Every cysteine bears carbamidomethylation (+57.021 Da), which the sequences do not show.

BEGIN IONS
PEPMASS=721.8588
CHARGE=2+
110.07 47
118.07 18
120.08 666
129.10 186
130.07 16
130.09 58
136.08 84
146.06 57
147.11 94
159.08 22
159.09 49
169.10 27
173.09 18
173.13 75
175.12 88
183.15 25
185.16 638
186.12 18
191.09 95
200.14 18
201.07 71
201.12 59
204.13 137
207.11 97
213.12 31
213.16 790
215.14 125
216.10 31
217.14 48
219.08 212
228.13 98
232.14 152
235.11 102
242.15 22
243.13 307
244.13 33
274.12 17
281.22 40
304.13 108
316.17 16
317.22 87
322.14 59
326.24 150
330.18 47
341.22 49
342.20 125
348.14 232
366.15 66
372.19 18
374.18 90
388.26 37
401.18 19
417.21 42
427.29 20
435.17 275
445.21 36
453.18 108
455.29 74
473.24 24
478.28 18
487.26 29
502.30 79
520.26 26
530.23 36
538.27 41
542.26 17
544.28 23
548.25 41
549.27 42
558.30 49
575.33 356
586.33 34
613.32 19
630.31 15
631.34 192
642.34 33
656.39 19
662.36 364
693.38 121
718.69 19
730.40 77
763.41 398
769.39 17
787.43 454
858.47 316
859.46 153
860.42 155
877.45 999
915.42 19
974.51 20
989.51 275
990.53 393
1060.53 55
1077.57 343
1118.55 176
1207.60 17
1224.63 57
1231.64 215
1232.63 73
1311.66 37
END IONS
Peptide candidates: {"MSFSINTSPFVGR": "99%"}
PTMs: none; Molecular formula: C64H99N17O19S; Calculated mass: 1441.7024 Da; Mass error: +0.5 ppm; Share of listed intensity explained: 49%; Bond coverage: 11 of 12; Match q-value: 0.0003; Source protein: Tr-type G domain-containing protein (BRADI_3g10530v3, A0A2K2CWE5); Observed mass: 1441.703 Da
Labelled peaks: 120.08 -> Imm-F, 173.13 -> int SI-CO, 175.12 -> y1, 191.09 -> a2, 200.14 -> int IN-CO, 201.07 -> b2-H2O, 201.12 -> int SI, 207.11 -> int SF-CO, 216.10 -> int NT, 219.08 -> b2, 228.13 -> int IN, 232.14 -> y2, 235.11 -> int SF, 304.13 -> int SFS-H2O, 322.14 -> int SFS, 348.14 -> b3-H2O, 366.15 -> b3, 435.17 -> b4-H2O, 453.18 -> b4, 478.28 -> y4, 487.26 -> y9-NH3++, 548.25 -> b5-H2O, 558.30 -> y5-NH3, 575.33 -> y5, 662.36 -> y6, 763.41 -> y7, 860.42 -> y8-NH3, 877.45 -> y8, 990.53 -> y9, 1060.53 -> y10-NH3, 1077.57 -> y10, 1207.60 -> y11-NH3, 1224.63 -> y11, 1311.66 -> y12

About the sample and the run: Origin (species): Brachypodium distachyon. The sample: material: leaf; health: healthy; extract: co-immunoprecipitation eluate, in-gel trypsin digest. The sample was digested using trypsin. Mass spectrometer used: Q Exactive HF. The peak lists were processed by MaxQuant, which moves fragments of known charge to their 1+ m/z.